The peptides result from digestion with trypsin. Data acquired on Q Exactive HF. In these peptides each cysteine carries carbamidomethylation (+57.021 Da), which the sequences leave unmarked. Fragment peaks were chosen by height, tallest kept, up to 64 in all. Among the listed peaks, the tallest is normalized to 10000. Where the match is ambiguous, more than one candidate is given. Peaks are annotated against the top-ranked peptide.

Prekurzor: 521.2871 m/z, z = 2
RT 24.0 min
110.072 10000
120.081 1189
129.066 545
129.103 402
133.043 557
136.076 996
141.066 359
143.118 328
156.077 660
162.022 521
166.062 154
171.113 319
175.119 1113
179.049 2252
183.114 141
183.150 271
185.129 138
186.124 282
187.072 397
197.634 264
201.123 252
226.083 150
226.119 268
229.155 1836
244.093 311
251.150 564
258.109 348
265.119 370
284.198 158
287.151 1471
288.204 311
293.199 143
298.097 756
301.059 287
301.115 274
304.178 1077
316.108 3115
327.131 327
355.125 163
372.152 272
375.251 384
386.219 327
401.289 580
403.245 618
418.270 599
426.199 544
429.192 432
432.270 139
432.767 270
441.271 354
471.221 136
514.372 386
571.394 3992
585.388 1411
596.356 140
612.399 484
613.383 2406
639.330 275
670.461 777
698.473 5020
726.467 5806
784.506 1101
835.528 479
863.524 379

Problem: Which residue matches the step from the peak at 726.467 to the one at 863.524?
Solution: The peaks are 137.057 apart, matching histidine (H) with residue mass 137.059.

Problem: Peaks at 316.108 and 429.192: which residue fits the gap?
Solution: The gap equals 113.084 and corresponds to leucine or isoleucine (L/I), which has a residue mass of 113.084.

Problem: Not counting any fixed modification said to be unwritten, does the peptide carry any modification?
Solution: None.

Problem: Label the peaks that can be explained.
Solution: immonium H 110.07, b6 726.47, a6 698.47, y2 316.11, b5 613.38, y1 179.05, b2-NH3 287.15, a5 585.39, immonium F 120.08, b2 304.18, y2-H2O 298.10, b3 403.25, LH internal 251.15, immonium C(cam) 133.04, a7 835.53, y3 429.19, a3 375.25, b7 863.52, b3-NH3 386.22, y5 639.33, b5-NH3 596.36, b7^2 432.27

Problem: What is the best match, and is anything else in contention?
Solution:
* FRVPLLHC - 98%

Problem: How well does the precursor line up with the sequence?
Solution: We calculate m/z 521.2868, so the error is +0.7 ppm.

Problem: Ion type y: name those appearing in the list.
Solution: y1, y2, y3 and y5.

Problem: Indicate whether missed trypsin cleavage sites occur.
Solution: 1 in total, after R2.